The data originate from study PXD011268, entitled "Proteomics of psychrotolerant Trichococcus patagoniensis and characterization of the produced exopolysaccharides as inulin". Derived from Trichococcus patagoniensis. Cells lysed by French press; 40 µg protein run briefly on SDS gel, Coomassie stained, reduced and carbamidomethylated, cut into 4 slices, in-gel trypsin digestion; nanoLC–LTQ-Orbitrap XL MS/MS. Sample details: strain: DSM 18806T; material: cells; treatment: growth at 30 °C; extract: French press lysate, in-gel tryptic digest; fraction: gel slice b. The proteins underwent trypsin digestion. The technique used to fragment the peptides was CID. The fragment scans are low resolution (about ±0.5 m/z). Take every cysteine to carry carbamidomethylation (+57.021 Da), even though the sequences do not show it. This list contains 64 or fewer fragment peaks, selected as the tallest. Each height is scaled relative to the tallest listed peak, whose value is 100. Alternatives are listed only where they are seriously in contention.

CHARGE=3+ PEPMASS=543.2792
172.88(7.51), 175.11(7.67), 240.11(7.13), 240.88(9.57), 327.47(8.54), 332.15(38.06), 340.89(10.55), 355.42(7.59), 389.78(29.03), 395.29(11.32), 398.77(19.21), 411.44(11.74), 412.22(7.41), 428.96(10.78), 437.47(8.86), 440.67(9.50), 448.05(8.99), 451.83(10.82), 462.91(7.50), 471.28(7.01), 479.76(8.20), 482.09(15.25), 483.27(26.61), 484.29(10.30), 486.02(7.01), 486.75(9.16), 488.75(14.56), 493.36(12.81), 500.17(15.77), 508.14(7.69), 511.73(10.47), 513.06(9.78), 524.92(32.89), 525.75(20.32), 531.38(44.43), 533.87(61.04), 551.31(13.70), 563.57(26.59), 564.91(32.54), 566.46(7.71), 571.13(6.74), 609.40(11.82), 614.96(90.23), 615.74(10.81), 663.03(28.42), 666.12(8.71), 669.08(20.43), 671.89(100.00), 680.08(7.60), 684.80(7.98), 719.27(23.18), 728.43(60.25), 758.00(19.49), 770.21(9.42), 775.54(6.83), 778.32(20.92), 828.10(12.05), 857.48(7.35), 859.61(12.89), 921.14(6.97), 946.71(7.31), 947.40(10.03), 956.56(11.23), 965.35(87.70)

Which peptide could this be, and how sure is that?
ATILTAHAADPNGYGR 99%

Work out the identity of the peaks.
172.88 b2
175.11 y1
332.15 y6++
395.29 y3
482.09 b5-H2O
483.27 b10++
486.02 y14+++
500.17 b5
531.38 b11++
564.91 y11++
571.13 b6
614.96 y12++
663.03 y6 or y13-H2O++
671.89 y13++
728.43 y14++
778.32 y7
947.40 b10-H2O
965.35 b10